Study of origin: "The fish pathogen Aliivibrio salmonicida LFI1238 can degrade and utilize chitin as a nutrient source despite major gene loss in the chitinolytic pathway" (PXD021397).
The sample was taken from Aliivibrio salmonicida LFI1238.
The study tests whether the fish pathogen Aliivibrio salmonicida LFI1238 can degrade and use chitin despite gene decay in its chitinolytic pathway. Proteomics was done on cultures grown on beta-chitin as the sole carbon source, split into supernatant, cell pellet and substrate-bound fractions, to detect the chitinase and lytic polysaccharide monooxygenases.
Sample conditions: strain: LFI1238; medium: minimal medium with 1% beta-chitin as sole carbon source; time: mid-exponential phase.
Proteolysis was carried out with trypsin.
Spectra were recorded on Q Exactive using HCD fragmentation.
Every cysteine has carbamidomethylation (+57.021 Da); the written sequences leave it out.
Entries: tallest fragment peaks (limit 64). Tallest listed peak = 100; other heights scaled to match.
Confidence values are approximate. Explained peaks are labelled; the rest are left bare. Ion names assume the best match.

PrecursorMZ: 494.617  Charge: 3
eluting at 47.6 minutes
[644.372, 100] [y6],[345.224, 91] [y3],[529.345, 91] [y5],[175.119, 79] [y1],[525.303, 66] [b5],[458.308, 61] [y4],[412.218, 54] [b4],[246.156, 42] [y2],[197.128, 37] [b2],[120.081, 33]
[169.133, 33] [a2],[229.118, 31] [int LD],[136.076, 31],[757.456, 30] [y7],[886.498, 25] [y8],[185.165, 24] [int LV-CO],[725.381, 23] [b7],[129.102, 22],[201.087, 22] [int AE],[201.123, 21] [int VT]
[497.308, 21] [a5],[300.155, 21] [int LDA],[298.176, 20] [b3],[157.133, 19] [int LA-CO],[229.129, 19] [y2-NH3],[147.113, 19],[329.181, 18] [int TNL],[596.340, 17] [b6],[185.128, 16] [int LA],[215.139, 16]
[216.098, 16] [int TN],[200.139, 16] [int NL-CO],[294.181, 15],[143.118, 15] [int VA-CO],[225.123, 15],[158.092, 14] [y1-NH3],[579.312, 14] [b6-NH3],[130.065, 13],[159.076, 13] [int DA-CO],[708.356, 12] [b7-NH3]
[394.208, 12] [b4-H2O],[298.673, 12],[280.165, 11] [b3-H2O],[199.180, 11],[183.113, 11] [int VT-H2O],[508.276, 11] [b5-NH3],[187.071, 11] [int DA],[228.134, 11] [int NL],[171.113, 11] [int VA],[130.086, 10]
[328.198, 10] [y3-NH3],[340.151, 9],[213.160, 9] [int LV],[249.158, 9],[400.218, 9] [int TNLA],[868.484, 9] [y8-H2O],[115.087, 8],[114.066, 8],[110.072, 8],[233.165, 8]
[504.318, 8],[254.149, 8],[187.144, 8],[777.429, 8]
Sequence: PVTNLAELDALVAR
Reliability: 0.99
Other contenders: n/a
PTMs: none | Molecular formula: C65H112N18O21 | Intensity explained: 81% | Backbone bonds with an ion: 12 of 13 | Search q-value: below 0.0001 | Protein: Aldehyde-alcohol dehydrogenase (adhE, B6ENP6) | Protein positions: 2-15 | Organism: Aliivibrio salmonicida